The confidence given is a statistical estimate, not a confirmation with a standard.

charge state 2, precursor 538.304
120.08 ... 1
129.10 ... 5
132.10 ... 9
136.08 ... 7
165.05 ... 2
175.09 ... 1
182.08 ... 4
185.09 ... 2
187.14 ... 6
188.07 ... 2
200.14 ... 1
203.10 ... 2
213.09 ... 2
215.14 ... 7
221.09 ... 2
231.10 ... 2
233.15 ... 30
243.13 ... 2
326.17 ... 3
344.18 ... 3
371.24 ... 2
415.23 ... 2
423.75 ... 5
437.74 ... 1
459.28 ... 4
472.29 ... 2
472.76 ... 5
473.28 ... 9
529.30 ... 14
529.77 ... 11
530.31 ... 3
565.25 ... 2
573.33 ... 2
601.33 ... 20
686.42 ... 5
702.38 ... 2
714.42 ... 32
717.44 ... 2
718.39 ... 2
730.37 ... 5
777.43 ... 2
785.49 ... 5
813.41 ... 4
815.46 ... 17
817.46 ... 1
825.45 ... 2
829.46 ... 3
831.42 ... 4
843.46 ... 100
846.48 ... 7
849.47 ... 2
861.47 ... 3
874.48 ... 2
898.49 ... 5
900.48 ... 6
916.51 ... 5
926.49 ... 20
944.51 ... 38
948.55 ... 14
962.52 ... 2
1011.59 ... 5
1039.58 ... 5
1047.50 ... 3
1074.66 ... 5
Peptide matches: {"LTRTELETL": 0.99}
PTMs: none; Calculated mass: 1074.5921 Da; Explained intensity: 69%; Bond coverage: 8 of 8; Protein's organism: Homo sapiens; Precursor neutral mass: 1074.593 Da
Assigned peaks: y1 132.10; a2 187.14; TE-CO internal 203.10; TE-H2O internal 213.09; b2 215.14; TE internal 231.10; y2 233.15; EL internal 243.13; y3-H2O 344.18; b3 371.24; b4 472.29; b8++ 472.76; p-H2O++ 529.30; a5 573.33; b5 601.33; a6 686.42; b6 714.42; a7 815.46; b7-H2O 825.45; b7 843.46; y7 861.47; a8 916.51; b8-H2O 926.49; b8 944.51; y8 962.52

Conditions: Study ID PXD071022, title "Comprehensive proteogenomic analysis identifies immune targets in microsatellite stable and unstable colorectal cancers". Source species: Homo sapiens. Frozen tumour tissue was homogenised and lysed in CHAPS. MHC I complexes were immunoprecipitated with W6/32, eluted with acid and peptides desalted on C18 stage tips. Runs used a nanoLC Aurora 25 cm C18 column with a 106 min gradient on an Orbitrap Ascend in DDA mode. Conditions of this sample: material: primary tumor tissue (colon); clinical group: colorectal adenocarcinoma; extract: HLA class I peptides (W6/32 immunoprecipitation). The spectra come from peptides that were not subjected to protease digestion. Data were collected on Orbitrap Ascend.